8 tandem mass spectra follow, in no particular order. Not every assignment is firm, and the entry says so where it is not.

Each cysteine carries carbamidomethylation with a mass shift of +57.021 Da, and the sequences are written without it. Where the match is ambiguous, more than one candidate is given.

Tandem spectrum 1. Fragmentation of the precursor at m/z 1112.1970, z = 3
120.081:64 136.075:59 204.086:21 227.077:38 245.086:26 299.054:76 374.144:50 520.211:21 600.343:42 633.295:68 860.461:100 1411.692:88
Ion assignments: 860.461 = y(7), 1411.692 = y(12), 633.295 = b(6), 120.081 = F immonium, 136.075 = Y immonium, 374.144 = b(4)-H2O, 600.343 = y(5), 227.077 = b(3)-H2O, 245.086 = b(3), 520.211 = b(5)
Peptide matches:
1) [+43.0058]-GGSFQLLQDGQALEYLCPSGFYPYPVQTR [40%]

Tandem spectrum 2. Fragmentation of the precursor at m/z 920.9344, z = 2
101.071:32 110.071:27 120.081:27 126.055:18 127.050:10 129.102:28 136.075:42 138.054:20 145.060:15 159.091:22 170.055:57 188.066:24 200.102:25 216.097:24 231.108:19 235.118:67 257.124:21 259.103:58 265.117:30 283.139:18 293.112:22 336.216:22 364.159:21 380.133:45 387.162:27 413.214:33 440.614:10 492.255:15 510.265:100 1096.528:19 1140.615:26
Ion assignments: 510.265 = y(4), 235.118 = internal PH, 259.103 = b(3), 170.055 = b(2)-H2O, 413.214 = y(3), 101.071 = Q immonium, 129.102 = y(1)-H2O, 110.071 = H immonium, 387.162 = b(4), 200.102 = internal AQ, 188.066 = b(2), 159.091 = W immonium, 364.159 = internal PHE, 257.124 = internal GAQ, 231.108 = a(3), 492.255 = y(4)-H2O
Peptide matches:
1) [+43.0058]-SGAQATWAELSWPHEK [40%]

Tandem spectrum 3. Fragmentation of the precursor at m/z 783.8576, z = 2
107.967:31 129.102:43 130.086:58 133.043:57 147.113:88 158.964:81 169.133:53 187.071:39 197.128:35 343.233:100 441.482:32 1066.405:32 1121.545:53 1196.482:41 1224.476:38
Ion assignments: 343.233 = y(3), 147.113 = y(1), 130.086 = y(1)-NH3, 133.043 = C(cam) immonium, 169.133 = internal PV-CO, 1121.545 = y(11), 129.102 = y(1)-H2O, 1196.482 = a(12), 187.071 = b(2), 1224.476 = b(12), 197.128 = internal PV, 1066.405 = b(10)
Peptide matches:
1) EGVCPEGSIDSAPVK with a sodium ion in place of a proton (+21.982 Da) (unlocalised) [40%]

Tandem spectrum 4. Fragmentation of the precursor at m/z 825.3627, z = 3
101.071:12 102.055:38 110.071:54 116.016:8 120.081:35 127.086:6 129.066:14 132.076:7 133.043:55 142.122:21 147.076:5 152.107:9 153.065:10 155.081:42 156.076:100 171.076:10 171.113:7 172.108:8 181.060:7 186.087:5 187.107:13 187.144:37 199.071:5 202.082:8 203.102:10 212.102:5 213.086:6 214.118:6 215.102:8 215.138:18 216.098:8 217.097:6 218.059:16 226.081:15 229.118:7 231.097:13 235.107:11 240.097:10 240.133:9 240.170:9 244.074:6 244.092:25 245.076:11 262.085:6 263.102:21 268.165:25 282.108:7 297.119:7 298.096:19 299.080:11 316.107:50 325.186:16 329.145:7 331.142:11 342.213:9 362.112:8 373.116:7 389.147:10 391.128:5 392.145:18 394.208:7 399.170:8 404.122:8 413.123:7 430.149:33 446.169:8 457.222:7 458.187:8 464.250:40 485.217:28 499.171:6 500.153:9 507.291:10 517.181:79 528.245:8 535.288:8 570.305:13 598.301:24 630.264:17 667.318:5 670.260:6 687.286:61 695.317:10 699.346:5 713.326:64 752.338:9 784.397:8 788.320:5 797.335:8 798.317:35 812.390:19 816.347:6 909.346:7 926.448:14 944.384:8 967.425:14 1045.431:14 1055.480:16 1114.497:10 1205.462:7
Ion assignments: 156.076 = y(1), 517.181 = y(4), 687.286 = y(6), 133.043 = C(cam) immonium, 110.071 = H immonium, 316.107 = y(2), 102.055 = E immonium, 187.144 = a(2), 798.317 = y(7)-NH3, 430.149 = y(3), 485.217 = internal PGLGC, 268.165 = internal PGL, 598.301 = internal PGLGCI, 298.096 = y(2)-H2O, 215.138 = b(2), 630.264 = y(5), 325.186 = internal PGLG, 1045.431 = y(9), 101.071 = Q immonium, 331.142 = internal LGC, 389.147 = internal CID, 500.153 = y(4)-NH3, 399.170 = y(7)-H2O++, 797.335 = y(7)-H2O, 944.384 = y(8), 458.187 = internal DVNE, 404.122 = internal NEC, 446.169 = internal GCID, 362.112 = internal SNC, 413.123 = y(3)-NH3, 1205.462 = y(10), 329.145 = internal DVN, 373.116 = internal ECT-H2O, 670.260 = y(6)-NH3, 499.171 = y(4)-H2O, 699.346 = b(7), 391.128 = internal ECT
Peptide matches:
1) LTPGLGCIDVNECTEQGLSNCH [99%]
Matched intensity: 53%
Specificity: one end was not made by the enzyme
Order not fixed by the main ion series: L1-T2, P3-C7, I8-E12, E15-Q16

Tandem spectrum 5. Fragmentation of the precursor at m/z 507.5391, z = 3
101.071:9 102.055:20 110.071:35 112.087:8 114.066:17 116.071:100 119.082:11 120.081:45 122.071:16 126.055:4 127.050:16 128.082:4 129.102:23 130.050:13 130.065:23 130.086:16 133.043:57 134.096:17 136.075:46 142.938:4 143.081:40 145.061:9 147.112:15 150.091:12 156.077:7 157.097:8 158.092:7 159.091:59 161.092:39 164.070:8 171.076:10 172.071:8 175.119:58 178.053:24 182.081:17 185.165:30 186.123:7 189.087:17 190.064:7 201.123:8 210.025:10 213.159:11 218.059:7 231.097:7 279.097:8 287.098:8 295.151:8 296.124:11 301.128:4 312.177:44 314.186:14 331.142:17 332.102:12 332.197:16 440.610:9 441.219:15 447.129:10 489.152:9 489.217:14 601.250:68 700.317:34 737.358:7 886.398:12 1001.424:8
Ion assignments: 601.250 = y(4), 159.091 = W immonium, 175.119 = y(1), 133.043 = C(cam) immonium, 312.177 = y(2), 161.092 = a(2), 110.071 = H immonium, 700.317 = y(5), 102.055 = E immonium, 189.087 = b(2), 441.219 = y(3), 332.102 = internal CGN, 886.398 = y(6), 447.129 = internal CGND, 171.076 = b(2)-H2O, 287.098 = internal GND, 112.087 = R-NH3 immonium, 295.151 = y(2)-NH3, 1001.424 = y(7), 158.092 = y(1)-NH3, 301.128 = y(4)++
Peptide matches:
1) STCGNDWVCEHR [99%]
Matched intensity: 43%
Specificity: one end was not made by the enzyme
Order not fixed by the main ion series: S1-T2, C3-N5

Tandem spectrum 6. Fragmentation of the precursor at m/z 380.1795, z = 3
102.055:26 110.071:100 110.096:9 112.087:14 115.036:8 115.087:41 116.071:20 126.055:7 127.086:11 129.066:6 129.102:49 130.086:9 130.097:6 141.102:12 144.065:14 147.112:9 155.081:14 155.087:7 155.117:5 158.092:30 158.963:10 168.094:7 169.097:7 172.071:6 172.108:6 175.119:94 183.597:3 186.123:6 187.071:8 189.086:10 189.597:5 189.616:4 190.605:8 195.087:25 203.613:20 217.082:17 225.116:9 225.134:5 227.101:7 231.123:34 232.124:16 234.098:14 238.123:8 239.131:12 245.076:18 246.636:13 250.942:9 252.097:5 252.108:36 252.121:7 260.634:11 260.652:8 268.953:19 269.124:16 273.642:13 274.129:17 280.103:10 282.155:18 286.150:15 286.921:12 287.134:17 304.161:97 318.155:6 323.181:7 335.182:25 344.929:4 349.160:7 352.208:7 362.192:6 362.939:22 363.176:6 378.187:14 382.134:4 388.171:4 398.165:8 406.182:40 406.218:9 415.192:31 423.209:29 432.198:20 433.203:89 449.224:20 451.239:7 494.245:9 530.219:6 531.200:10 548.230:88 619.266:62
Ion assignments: 110.071 = H immonium, 304.161 = y(2), 175.119 = y(1), 433.203 = y(3), 548.230 = y(4), 619.266 = y(5), 406.182 = b(4)-NH3, 252.108 = internal HGG, 415.192 = y(3)-H2O, 158.092 = y(1)-NH3, 423.209 = b(4), 102.055 = E immonium, 195.087 = internal HG, 245.076 = internal DE, 217.082 = internal DE-CO, 287.134 = y(2)-NH3, 286.150 = y(2)-H2O, 155.081 = internal GP, 112.087 = R-NH3 immonium, 141.102 = internal PA-CO, 260.634 = b(5)++, 127.086 = internal GP-CO, 531.200 = y(4)-NH3, 187.071 = internal AD, 349.160 = b(3)-NH3, 169.097 = internal PA, 155.087 = b(2)++, 252.121 = b(5)-NH3++, 530.219 = y(4)-H2O, 172.108 = b(1), 183.597 = b(3)++
Peptide matches:
1) [+43.0058]-KHGGPADEER [90%]
Matched intensity: 58%
Order not fixed by the main ion series: none

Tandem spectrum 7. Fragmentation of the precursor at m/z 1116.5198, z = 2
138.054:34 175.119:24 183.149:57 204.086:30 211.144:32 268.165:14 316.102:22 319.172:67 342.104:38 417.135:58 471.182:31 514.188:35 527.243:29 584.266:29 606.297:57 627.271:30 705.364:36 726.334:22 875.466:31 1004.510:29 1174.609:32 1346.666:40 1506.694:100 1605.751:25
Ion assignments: 1506.694 = y(14), 319.172 = y(3), 417.135 = b(5), 183.149 = internal PL-CO, 606.297 = y(5), 1346.666 = y(13), 342.104 = b(4)-H2O, 705.364 = y(6), 514.188 = b(6), 211.144 = internal PL, 1174.609 = y(11), 875.466 = y(8), 627.271 = b(7), 1004.510 = y(9), 1605.751 = y(15), 175.119 = y(1), 726.334 = b(8), 268.165 = internal GPL
Peptide matches:
1) [+43.0058]-GDSGGPLVCGDAVEAVVTWGSR [90%]
Matched intensity: 81%
Order not fixed by the main ion series: G1-G5, G10-D11, A12-V13, A15-V16, T18-W19, G20-S21

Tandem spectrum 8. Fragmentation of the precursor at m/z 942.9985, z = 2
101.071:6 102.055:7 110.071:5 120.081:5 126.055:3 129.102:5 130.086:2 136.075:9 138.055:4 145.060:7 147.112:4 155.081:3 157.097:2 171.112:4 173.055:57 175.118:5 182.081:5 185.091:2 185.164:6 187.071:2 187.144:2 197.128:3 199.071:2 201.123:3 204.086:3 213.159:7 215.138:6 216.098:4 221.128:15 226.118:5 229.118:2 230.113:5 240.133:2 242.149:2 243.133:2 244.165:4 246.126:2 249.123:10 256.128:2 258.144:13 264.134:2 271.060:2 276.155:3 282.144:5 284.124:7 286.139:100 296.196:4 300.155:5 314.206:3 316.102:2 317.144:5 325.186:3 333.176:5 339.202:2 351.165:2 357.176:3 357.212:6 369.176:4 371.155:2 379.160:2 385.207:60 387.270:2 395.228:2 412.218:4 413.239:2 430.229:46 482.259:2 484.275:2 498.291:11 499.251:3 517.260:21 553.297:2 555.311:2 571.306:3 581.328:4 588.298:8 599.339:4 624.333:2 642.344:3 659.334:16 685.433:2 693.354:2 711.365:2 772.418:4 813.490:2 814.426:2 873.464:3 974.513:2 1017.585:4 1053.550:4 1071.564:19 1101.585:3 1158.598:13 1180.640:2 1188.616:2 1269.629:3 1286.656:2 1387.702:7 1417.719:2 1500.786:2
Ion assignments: 286.139 = b(2), 385.207 = b(3), 173.055 = b(1), 430.229 = y(4), 517.260 = y(5), 1071.564 = y(11), 659.334 = y(7), 1158.598 = y(12), 258.144 = a(2), 498.291 = b(4), 588.298 = y(6), 284.124 = internal PGE, 102.055 = E immonium, 145.060 = a(1), 213.159 = internal IV, 1387.702 = y(14), 185.164 = internal IV-CO, 357.212 = a(3), 101.071 = Q immonium, 215.138 = internal LT, 282.144 = internal PTT-H2O, 333.176 = y(3), 317.144 = internal TQS, 129.102 = y(1)-H2O, 300.155 = internal PTT, 230.113 = internal TQ, 412.218 = y(4)-H2O, 599.339 = b(5), 147.112 = y(1), 296.196 = internal VLT-H2O, 216.098 = internal QS, 581.328 = b(5)-H2O, 772.418 = y(8), 1053.550 = y(11)-H2O, 276.155 = y(2), 314.206 = internal VLT, 155.081 = internal PG, 873.464 = y(9), 499.251 = y(5)-H2O, 1269.629 = y(13)-NH3, 197.128 = internal LT-H2O, 1500.786 = y(15), 1286.656 = y(13), 187.144 = internal LT-CO, 555.311 = internal PTTIAA, 130.086 = y(1)-NH3, 484.275 = internal PTTIA, 256.128 = internal ASP, 413.239 = internal PTTI, 371.155 = internal SPGE, 185.091 = internal SP, 974.513 = y(10), 157.097 = internal SP-CO, 814.426 = b(7), 187.071 = internal GE
Peptide matches:
1) [+43.0058]-EIVLTQSPTTIAASPGEK [90%]
Matched intensity: 78%
Order not fixed by the main ion series: none

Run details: organism=Rattus norvegicus. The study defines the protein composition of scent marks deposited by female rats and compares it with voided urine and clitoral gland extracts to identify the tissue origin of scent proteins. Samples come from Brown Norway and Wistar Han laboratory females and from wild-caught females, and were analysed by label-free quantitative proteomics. The proteins underwent trypsin digestion.